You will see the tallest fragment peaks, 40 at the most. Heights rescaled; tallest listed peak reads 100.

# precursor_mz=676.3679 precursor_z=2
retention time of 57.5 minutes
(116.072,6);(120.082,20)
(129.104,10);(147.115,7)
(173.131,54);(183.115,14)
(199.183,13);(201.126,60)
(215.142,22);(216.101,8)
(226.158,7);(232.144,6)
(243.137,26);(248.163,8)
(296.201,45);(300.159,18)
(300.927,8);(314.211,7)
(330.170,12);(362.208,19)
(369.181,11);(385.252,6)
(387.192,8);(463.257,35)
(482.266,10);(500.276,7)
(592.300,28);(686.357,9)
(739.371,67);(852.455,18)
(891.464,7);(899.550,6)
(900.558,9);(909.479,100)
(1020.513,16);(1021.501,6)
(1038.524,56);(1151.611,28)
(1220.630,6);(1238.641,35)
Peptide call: ISLEGLFETNTK - 99%
Calculated mass: 1350.7031 Da
Share of listed intensity explained: 90%
Bond coverage: 11 of 11
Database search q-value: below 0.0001
Protein match: Polyketide cyclase (C122C_0636, A0A9Q3SZL0)
Species: Leuconostoc gasicomitatum
Observed mass: 1350.721 Da
Identified fragments:
y8: 909.479
y6: 739.371
b2: 201.126
y9: 1038.524
a2: 173.131
b3-H2O: 296.201
y4: 463.257
y11: 1238.641
y5: 592.300
y10: 1151.611
int(LE): 243.137
int(LE-CO): 215.142
F immonium: 120.082
y3: 362.208
int(LEG): 300.159
y7: 852.455
y9-H2O: 1020.513
b2-H2O: 183.115
int(SLE): 330.170
y1-H2O: 129.104
b5-H2O: 482.266
y2: 248.163
int(TN): 216.101
int(SLEG): 387.192
b5: 500.276
b3: 314.211
y1: 147.115
y8-H2O: 891.464
y9-NH3: 1021.501
y11-H2O: 1220.630

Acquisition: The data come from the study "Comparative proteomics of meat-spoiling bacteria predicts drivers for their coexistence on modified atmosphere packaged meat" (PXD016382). Conditions of this sample: material: bacterial cells; medium: meat simulation medium; time: exponential growth phase. Cleaved with trypsin. How were the spectra acquired? On Q Exactive HF-X, using HCD.